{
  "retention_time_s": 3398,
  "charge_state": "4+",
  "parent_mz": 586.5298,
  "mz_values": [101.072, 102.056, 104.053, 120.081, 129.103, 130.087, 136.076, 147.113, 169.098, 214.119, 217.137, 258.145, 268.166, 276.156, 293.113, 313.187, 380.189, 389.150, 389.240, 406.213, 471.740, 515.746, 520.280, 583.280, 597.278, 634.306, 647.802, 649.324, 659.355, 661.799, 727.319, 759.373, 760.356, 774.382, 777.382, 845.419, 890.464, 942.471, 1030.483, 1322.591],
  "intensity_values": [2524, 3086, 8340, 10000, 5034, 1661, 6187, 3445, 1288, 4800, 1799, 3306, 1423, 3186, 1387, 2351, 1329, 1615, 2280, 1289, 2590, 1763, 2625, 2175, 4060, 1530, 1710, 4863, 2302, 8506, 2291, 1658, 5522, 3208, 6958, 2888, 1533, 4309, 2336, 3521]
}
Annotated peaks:
101.072	Imm-Q
102.056	Imm-E
104.053	Imm-M
129.103	y(1)-H2O
130.087	y(1)-NH3
136.076	Imm-Y
147.113	y(1)
258.145	y(2)-H2O
276.156	y(2)
293.113	internal-EY
380.189	y(6)-H2O++
389.150	internal-QEM
389.240	y(3)
515.746	b(8)++
520.280	y(4)
597.278	b(9)++
649.324	y(5)
661.799	b(10)++
727.319	b(11)++
759.373	y(6)-H2O
760.356	y(6)-NH3
777.382	y(6)
890.464	y(7)
1030.483	b(8)
1322.591	b(10)
Proposed sequence: LKEEHYTEYEMIQEMIEK
Confidence: confident
Modified residues: none
Bonds covered: 10 of 17
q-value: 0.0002
Protein match: Spectrin alpha chain, non-erythrocytic 1-like (LOC116308157, A0A6P8J9G7)
Protein positions: 1140-1157
Order not fixed by the main ion series: L1-E8

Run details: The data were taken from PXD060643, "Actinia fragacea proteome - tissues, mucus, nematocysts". Species of origin: Actinia fragacea. Proteolysis was carried out with trypsin. Fragmentation was carried out by HCD, with Q Exactive HF as the instrument.